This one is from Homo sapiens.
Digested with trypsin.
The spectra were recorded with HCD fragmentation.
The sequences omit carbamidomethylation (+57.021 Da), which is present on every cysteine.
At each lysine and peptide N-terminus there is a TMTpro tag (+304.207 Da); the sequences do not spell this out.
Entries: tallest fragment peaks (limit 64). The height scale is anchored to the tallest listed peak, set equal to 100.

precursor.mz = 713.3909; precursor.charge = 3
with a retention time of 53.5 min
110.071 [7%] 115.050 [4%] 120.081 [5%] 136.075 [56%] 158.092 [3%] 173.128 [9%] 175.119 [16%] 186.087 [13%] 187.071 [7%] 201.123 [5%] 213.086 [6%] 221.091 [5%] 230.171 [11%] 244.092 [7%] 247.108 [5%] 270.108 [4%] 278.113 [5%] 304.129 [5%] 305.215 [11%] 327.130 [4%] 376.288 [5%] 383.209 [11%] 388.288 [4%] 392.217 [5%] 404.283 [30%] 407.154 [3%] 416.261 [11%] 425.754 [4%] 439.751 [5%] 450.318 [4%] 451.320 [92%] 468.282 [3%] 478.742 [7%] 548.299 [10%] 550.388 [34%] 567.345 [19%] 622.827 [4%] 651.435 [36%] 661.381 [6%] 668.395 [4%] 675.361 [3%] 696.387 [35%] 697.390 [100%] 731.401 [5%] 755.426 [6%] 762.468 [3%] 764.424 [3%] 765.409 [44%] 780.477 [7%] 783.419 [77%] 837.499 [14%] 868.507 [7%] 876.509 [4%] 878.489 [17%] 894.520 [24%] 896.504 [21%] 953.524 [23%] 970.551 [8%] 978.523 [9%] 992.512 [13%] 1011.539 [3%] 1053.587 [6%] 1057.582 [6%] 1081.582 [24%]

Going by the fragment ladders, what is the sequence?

For precursor m/z 713.3909 and charge 3+: neutral mass 2137.151 Da.

With water plus a proton (19.018) as the starting point, the y ladder from the C-terminus reads:
y1 451.320: +432.302 = K(+304.21)
y2 550.388: +99.068 = V
y3 651.435: +101.047 = T
y4 780.477: +129.042 = E
y5 837.499: +57.022 = G
y6 894.520: +57.021 = G
y7 1057.582: +163.062 = Y
Subtracting the last y ion from MH+: 1080.58 = an unread stretch

b ladder as read from the N-terminus, with a proton (1.007) as the base:
b1 404.283: +403.276 = V with the terminal +304.21
b2 567.345: +163.062 = Y
b3 696.387: +129.042 = E
b4 783.419: +87.032 = S
b5 896.504: +113.085 = L/I
b6 953.524: +57.020 = G
b7 1081.582: +128.058 = Q

Peptide match VYESIGQYGGETVK; calc. mass 2137.155 Da. These steps cannot tell L from I.

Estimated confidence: 0.99
Labelled peaks:
internal GG	115.050
Y immonium	136.075
internal GQ-CO	158.092
internal SI-CO	173.128
internal GQ	186.087
internal GE	187.071
internal SI	201.123
internal YG	221.091
internal GGE	244.092
internal YGG	278.113
intact tag	305.215
a1	376.288
b1	404.283
internal YGGE	407.154
y1	451.320
y2	550.388
b2	567.345
y3	651.435
a3	668.395
b3	696.387
a4	755.426
y4-H2O	762.468
b4-H2O	765.409
y4	780.477
b4	783.419
y5	837.499
a5	868.507
y6-H2O	876.509
b5-H2O	878.489
y6	894.520
b5	896.504
b6	953.524
a7	1053.587
y7	1057.582
b7	1081.582